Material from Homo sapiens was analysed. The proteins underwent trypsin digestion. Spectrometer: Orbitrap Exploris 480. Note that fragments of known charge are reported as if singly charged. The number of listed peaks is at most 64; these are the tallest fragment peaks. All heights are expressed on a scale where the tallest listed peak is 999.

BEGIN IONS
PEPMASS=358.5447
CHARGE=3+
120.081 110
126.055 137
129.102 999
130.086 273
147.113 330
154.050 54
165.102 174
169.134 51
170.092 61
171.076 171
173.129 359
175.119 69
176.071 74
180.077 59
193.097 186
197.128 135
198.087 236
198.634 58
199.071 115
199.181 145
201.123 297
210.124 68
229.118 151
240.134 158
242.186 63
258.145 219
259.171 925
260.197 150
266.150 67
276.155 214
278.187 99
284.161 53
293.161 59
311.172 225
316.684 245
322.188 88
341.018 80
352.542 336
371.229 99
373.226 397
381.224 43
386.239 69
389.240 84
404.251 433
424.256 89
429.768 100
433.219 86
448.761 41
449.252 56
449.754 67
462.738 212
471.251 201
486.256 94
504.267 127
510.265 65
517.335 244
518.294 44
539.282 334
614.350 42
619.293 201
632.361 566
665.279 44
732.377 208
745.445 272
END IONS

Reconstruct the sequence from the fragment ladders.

Precursor at m/z 358.5447 and 3+, hence neutral mass 1072.612 Da.

Here is the y series, read from the C-terminus and starting from water plus a proton (19.018):
y1 147.113: +128.095 = K
y2 276.155: +129.042 = E
y3 404.251: +128.096 = K
y4 517.335: +113.084 = L/I
y5 632.361: +115.026 = D
y6 745.445: +113.084 = L/I
The gap from the last y ion to the whole peptide (MH+) is 328.17, which corresponds to an unassigned stretch

Putting the steps together: [328.17 Da]LDLKEK. This is not a full sequence. Any L could be I.

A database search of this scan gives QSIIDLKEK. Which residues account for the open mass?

328.17: QSI, 328.175 by calculation
Calculated mass 1072.613 Da; observed 1072.612 Da.

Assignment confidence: almost certain
Fragment annotation: 147.11 -> y1, 276.16 -> y2, 404.25 -> y3, 517.34 -> y4, 259.17 -> y4(2+), 632.36 -> y5, 316.68 -> y5(2+), 745.45 -> y6, 373.23 -> y6(2+), 429.77 -> y7(2+), 129.10 -> y1-H2O, 130.09 -> y1-NH3, 258.15 -> y2-H2O, 386.24 -> y3-H2O, 614.35 -> y5-H2O, 198.09 -> b2-H2O, 199.07 -> b2-NH3, 311.17 -> b3-H2O, 424.26 -> b4-H2O, 539.28 -> b5-H2O, 352.54 -> precursor-H2O(3+), 173.13 -> int. SI-CO, 201.12 -> int. SI, 229.12 -> int. ID, 242.19 -> int. LK, 371.23 -> int. LKE, 486.26 -> int. DLKE